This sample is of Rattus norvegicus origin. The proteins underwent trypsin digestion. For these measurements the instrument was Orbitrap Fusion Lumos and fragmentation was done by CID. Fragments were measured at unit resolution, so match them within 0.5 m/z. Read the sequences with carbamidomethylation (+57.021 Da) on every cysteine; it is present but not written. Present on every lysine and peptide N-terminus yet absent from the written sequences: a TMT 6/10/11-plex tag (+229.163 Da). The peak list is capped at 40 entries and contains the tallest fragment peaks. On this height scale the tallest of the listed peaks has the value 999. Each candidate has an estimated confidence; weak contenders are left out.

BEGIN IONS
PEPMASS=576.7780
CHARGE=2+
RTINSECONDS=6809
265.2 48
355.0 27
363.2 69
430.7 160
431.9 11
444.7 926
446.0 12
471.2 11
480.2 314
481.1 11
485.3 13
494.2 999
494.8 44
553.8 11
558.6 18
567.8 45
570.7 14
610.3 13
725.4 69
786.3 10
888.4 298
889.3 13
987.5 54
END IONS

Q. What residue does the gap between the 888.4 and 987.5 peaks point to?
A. The gap amounts to 99.1; the matching residue is valine (V) at residue mass 99.1.

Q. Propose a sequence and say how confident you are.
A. HGGEDYVF
Confidence in the match: confident, 99%

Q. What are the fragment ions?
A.
265.2 → y(2)
610.3 → b(4)
725.4 → b(5)
363.2 → b(5) 2+
888.4 → b(6)
444.7 → b(6) 2+
987.5 → b(7)
494.2 → b(7) 2+
567.8 → precursor-H2O 2+
889.3 → b(6) 13C